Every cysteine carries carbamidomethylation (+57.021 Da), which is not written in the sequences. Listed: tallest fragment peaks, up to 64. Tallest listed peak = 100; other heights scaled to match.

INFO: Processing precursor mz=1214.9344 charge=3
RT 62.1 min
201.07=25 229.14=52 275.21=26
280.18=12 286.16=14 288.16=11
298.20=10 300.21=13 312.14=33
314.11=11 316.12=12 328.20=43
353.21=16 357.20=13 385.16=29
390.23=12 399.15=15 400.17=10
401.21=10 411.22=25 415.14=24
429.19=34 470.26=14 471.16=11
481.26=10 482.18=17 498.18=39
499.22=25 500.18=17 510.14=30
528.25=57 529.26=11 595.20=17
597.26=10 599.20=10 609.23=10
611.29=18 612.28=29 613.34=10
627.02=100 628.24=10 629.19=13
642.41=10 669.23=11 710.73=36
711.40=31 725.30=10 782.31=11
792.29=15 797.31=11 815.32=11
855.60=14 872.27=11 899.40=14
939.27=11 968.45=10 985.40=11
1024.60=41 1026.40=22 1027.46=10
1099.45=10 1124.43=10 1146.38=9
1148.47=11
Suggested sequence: ISPMVTWGINPGMVLPVDSEVPAPESFSAEDDKK 0.99
Mods: none; Matched intensity: 41%; Backbone bonds with an ion: 15 of 33; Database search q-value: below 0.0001; Residues the ladder does not order: I1-S2, T6-W7, G8-I9, P11-V21, P22-A23, P24-E25, A29-D31
Interpreted peaks:
- b2, 201.07
- y2, 275.21
- b3-18, 280.18
- b3, 298.20
- y6(2+), 353.21
- y3, 390.23
- a4, 401.21
- b4-18, 411.22
- b4, 429.19
- y8(2+), 470.26
- b5, 528.25
- b5 isotope, 529.26
- b6-18, 611.29
- y11(2+), 627.02
- y13(2+), 710.73
- y7, 792.29
- b7-18 or y22(3+), 797.31
- b7, 815.32
- y8, 939.27
- b9, 985.40
- y9, 1026.40
- y9 isotope, 1027.46
- b10, 1099.45

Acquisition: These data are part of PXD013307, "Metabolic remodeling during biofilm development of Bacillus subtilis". The material is from Bacillus subtilis subsp. subtilis NCIB 3610 = ATCC 6051 = DSM 10. Sample details: strain: NCIB 3610; material: pellicle biofilm cells; time: 32 h. The digest was prepared with trypsin. Fragmentation type: HCD. Expect fragment mass errors of up to 0.5 m/z.